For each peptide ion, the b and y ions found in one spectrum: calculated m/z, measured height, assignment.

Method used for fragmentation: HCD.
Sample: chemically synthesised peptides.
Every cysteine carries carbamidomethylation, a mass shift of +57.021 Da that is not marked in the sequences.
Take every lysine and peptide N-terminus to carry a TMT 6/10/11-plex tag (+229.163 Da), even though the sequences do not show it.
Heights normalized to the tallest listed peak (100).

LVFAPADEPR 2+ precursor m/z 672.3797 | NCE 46
x=1001.505 y=2 [y9]
x=943.545 y=3 [b7]
x=902.437 y=3 [y8]
x=755.368 y=2 [y7]
x=684.331 y=5 [y6]
x=660.428 y=18 [b4]
x=589.391 y=32 [b3]
x=516.241 y=1 [y4]
x=442.323 y=42 [b2]
x=401.214 y=13 [y3]
x=343.254 y=57 [b1]
x=272.172 y=100 [y2]
x=175.119 y=48 [y1]

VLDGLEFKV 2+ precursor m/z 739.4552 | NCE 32
x=1149.672 y=24 [y8]
x=1036.588 y=17 [y7]
x=1003.566 y=6 [b7]
x=921.561 y=59 [y6]
x=864.539 y=4 [y5]
x=856.498 y=17 [b6]
x=751.455 y=15 [y4]
x=727.455 y=15 [b5]
x=680.916 y=39 [b8^2]
x=622.413 y=26 [y3]
x=614.371 y=9 [b4]
x=557.350 y=100 [b3]
x=475.344 y=15 [y2]
x=442.323 y=26 [b2]
x=329.239 y=60 [b1]

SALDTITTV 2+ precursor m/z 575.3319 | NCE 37
x=931.530 y=5 [b7]
x=830.482 y=19 [b6]
x=717.398 y=100 [b5]
x=616.350 y=75 [b4]
x=501.323 y=16 [b3]
x=388.239 y=11 [b2]
x=320.182 y=3 [y3]
x=317.202 y=4 [b1]
x=219.134 y=30 [y2]
x=118.086 y=4 [y1]

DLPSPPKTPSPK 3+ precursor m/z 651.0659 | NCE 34
x=1212.772 y=3 [y7]
x=1115.719 y=2 [y6]
x=804.000 y=21 [y11^2]
x=758.461 y=15 [y5]
x=747.458 y=61 [y10^2]
x=739.935 y=9 [b10^2]
x=698.932 y=12 [y9^2]
x=657.413 y=59 [y4]
x=655.416 y=100 [y8^2]
x=647.892 y=53 [b8^2]
x=642.366 y=46 [b4]
x=606.889 y=11 [y7^2]
x=597.368 y=37 [b7^2]
x=560.361 y=7 [y3]
x=558.363 y=3 [y6^2]
x=555.334 y=7 [b3]
x=473.328 y=46 [y2]
x=458.281 y=64 [b2]
x=376.276 y=19 [y1]
x=345.197 y=78 [b1]
x=329.210 y=2 [y4^2]

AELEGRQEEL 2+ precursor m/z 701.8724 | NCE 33
x=1102.537 y=18 [y9]
x=973.495 y=20 [y8]
x=885.499 y=5 [b6]
x=860.411 y=11 [y7]
x=731.368 y=57 [y6]
x=729.398 y=11 [b5]
x=674.347 y=3 [y5]
x=672.377 y=79 [b4]
x=636.325 y=100 [b9^2]
x=571.804 y=66 [b8^2]
x=543.334 y=25 [b3]
x=518.246 y=4 [y4]
x=507.283 y=13 [b7^2]
x=443.253 y=49 [b6^2]
x=430.250 y=43 [b2]
x=390.187 y=2 [y3]
x=301.207 y=31 [b1]
x=261.145 y=4 [y2]
x=132.102 y=9 [y1]

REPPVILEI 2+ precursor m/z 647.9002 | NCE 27
x=1163.699 y=2 [b8]
x=1034.656 y=9 [b7]
x=921.572 y=10 [b6]
x=808.488 y=4 [b5]
x=780.487 y=12 [y7]
x=582.353 y=100 [b8^2]
x=517.832 y=41 [b7^2]
x=515.314 y=12 [b2]
x=487.313 y=2 [y4]
x=461.290 y=18 [b6^2]
x=404.748 y=6 [b5^2]
x=386.271 y=3 [b1]
x=374.229 y=4 [y3]
x=261.145 y=4 [y2]
x=132.102 y=1 [y1]

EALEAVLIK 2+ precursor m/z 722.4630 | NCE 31
x=1085.713 y=38 [y8]
x=1068.650 y=51 [b8]
x=1014.676 y=39 [y7]
x=955.566 y=80 [b7]
x=901.592 y=50 [y6]
x=842.482 y=90 [b6]
x=772.549 y=70 [y5]
x=743.414 y=82 [b5]
x=701.512 y=46 [y4]
x=672.377 y=74 [b4]
x=602.444 y=97 [y3]
x=543.334 y=59 [b3]
x=489.360 y=66 [y2]
x=430.250 y=59 [b2]
x=376.276 y=100 [y1]
x=359.213 y=49 [b1]

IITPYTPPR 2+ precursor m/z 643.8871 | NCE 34
x=944.520 y=50 [y8]
x=918.550 y=33 [b6]
x=831.436 y=25 [y7]
x=817.502 y=15 [b5]
x=730.388 y=35 [y6]
x=633.336 y=2 [y5]
x=557.386 y=60 [b3]
x=470.272 y=5 [y4]
x=456.338 y=50 [b2]
x=369.224 y=39 [y3]
x=365.698 y=1 [y6^2]
x=343.254 y=100 [b1]
x=272.172 y=5 [y2]
x=175.119 y=16 [y1]

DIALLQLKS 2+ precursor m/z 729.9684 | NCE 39
x=1114.740 y=9 [y8]
x=1001.656 y=11 [y7]
x=996.629 y=7 [b7]
x=930.619 y=8 [y6]
x=883.545 y=29 [b6]
x=817.534 y=14 [y5]
x=755.486 y=35 [b5]
x=704.450 y=16 [y4]
x=677.447 y=10 [b8^2]
x=642.402 y=60 [b4]
x=576.392 y=27 [y3]
x=529.318 y=70 [b3]
x=463.308 y=32 [y2]
x=458.281 y=46 [b2]
x=345.197 y=100 [b1]